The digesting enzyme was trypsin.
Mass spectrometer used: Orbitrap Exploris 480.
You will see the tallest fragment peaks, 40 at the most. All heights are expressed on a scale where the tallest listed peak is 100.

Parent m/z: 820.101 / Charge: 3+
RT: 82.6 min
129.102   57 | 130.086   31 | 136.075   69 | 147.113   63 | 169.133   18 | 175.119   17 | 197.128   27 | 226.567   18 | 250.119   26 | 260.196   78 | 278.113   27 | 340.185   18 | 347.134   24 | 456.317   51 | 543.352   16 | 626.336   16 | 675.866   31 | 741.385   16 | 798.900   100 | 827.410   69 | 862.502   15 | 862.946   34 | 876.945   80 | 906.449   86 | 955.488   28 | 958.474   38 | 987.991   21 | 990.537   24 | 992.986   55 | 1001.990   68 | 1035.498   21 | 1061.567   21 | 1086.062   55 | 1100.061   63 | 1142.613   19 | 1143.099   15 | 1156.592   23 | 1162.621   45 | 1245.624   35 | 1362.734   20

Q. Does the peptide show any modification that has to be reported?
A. No, none.

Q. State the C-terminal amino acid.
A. Lysine, K.

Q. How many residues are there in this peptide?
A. 21 residues long.

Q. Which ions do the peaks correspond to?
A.
129.102: y_1-H2O
130.086: y_1-NH3
136.075: immonium Y
147.113: y_1
169.133: PV-CO internal
197.128: PV internal
260.196: y_2
340.185: PEI internal
456.317: y_4
543.352: y_5
626.336: b_10 2+
675.866: b_11 2+
741.385: b_12 2+
798.900: b_13 2+
827.410: b_14 2+
862.502: y_8
876.945: b_15 2+
958.474: b_16 2+
992.986: b_17-H2O 2+
1001.990: b_17 2+
1086.062: y_19-NH3 2+
1100.061: b_19 2+
1156.592: b_20 2+

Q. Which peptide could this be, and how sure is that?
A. RNERPEIGWIVMDGVYSPVLK
Est. probability: 0.99

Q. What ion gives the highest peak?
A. m/z 798.900, ion b_13 2+, the first 13 residues (RNERPEIGWIVMD), charge 2+.

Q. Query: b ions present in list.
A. b10, b11, b12, b13, b14, b15, b16, b17, b19 and b20.

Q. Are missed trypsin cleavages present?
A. The count is 1, after R1.